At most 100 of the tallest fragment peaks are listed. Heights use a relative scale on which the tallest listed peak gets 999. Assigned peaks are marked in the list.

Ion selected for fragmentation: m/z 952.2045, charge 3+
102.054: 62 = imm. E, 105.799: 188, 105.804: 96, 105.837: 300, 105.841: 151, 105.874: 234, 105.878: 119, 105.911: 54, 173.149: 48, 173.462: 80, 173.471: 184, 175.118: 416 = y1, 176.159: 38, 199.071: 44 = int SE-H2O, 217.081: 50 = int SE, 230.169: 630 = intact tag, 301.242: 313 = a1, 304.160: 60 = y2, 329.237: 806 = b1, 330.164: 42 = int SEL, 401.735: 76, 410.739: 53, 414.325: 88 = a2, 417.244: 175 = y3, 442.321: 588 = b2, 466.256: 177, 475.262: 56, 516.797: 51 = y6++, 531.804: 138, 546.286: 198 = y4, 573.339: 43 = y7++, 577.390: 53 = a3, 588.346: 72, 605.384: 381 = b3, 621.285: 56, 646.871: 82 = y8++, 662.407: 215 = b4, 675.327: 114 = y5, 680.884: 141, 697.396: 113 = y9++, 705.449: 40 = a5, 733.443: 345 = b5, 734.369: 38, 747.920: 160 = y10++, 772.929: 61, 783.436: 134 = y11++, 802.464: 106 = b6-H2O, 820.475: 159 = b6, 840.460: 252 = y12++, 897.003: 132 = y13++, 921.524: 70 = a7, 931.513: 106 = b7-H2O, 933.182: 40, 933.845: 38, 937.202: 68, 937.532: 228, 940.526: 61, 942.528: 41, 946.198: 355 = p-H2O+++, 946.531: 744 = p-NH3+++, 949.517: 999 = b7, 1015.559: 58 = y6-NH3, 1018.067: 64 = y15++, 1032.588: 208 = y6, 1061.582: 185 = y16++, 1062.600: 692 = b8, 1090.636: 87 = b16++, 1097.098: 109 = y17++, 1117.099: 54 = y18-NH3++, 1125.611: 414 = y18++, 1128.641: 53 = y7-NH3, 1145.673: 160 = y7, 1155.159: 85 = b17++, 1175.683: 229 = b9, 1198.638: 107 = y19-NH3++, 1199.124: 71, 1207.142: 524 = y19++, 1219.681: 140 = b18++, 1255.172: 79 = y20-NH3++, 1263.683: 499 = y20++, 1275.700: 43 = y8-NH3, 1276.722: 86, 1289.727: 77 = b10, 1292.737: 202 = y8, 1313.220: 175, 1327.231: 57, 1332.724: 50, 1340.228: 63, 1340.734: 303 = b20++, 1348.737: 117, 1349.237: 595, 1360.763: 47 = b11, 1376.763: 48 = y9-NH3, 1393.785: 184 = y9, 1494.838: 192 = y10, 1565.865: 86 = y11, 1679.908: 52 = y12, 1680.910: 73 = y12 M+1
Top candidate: [TMT6plex]-VIYGASELINATTFIK[TMT6plex]EELER - 99%
PTMs: a TMT 6/10/11-plex tag on the N-terminus and a TMT 6/10/11-plex tag on K16; Chemical formula: C124[13C]8H214N28[15N]2O39; Calculated monoisotopic mass: 2853.5894 Da; Error: +0.8 ppm; Matched intensity: 77%; Protein match: Uncharacterized protein (CTHT_0062650, G0SE67); Residues the ladder does not order: none

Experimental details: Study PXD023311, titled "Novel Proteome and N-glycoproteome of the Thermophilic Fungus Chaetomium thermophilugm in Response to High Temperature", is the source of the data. The sample was taken from Thermochaetoides thermophila. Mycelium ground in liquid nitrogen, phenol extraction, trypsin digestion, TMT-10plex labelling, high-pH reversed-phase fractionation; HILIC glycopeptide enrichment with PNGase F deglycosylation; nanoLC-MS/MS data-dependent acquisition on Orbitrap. The sample: strain: CGMCC 3.17990; material: mycelium; medium: CCM medium; time: 3 days growth; temperature: 30, 50 and 55 °C mixed in one TMT set; fraction: 12. Protease for the digest: trypsin. Instrument: Q Exactive Plus; fragmentation: HCD.